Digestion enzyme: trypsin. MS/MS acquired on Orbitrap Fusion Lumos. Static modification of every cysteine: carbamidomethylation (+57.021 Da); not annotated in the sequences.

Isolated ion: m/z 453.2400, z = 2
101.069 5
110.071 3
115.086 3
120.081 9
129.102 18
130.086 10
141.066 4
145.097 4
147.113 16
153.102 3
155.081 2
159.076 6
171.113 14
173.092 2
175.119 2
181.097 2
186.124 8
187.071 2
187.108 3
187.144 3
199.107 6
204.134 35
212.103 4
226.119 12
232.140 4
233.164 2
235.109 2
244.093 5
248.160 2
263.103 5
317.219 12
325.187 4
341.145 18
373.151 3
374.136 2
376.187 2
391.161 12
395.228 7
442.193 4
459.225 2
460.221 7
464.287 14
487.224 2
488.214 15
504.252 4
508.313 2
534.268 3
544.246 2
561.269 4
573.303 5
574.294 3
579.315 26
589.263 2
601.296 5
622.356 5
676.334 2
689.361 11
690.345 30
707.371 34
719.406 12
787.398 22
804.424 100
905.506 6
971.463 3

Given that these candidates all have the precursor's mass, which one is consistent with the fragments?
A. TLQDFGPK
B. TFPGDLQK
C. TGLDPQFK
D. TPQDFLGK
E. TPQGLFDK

The peptide is TPQDFLGK (D).

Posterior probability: 99%
What each peak is:
- y1, 147.113
- y2, 204.134
- y3, 317.219
- y4, 464.287
- y5, 579.315
- y6, 707.371
- y7, 804.424
- b2, 199.107
- b4, 442.193
- b5, 589.263
- y1-18, 129.102
- y1-17, 130.086
- y2-18, 186.124
- y2-17, 187.108
- y6-18, 689.361
- y6-17, 690.345
- y7-17, 787.398
- b2-18, 181.097
- a2, 171.113
- a5, 561.269
- int PQ, 226.119
- int DF-28, 235.109
- int QD, 244.093
- int DF, 263.103
- int PQD, 341.145
- int DFL, 376.187
- int QDF, 391.161
- int PQDF, 488.214
- int PQDFL, 601.296
- F immonium, 120.081